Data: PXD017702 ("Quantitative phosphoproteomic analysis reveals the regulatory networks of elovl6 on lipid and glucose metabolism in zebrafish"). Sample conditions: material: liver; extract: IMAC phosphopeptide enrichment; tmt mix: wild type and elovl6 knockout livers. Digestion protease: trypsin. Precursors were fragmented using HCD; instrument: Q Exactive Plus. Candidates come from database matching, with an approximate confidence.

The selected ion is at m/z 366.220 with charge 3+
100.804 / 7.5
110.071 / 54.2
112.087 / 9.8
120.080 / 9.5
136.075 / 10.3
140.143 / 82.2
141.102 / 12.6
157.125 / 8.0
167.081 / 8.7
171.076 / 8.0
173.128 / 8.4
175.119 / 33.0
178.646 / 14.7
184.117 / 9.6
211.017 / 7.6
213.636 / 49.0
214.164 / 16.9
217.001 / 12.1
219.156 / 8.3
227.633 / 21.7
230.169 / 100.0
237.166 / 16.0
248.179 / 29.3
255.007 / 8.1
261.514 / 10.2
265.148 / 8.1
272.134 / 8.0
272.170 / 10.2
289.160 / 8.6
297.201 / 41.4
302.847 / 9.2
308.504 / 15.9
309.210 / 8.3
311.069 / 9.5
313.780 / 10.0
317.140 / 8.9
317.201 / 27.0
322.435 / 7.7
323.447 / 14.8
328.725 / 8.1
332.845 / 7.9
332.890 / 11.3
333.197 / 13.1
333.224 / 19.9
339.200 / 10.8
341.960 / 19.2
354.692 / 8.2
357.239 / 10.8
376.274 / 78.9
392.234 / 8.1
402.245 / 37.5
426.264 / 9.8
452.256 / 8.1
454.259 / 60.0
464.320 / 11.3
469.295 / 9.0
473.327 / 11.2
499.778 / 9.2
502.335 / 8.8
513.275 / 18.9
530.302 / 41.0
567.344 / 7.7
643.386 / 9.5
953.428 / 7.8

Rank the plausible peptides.
1) [+229.1629]-SHLNLQR (0.90)

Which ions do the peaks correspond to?
110.071 imm. H
112.087 imm. R-NH3
175.119 y1
227.633 b2^2
230.169 whole tag
317.201 b1
426.264 a2
454.259 b2
513.275 y4-NH3
530.302 y4
567.344 b3
643.386 y5

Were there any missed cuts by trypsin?
No site was missed.

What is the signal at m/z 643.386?
That's y5 at m/z 643.386, in other words the last 5 residues (LNLQR), charge 1+.

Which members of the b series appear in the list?
b1, b2 and b3.

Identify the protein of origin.
G-protein coupled receptor 87-like (LOC141378002, A0AC58HEQ9), residues 316 to 322.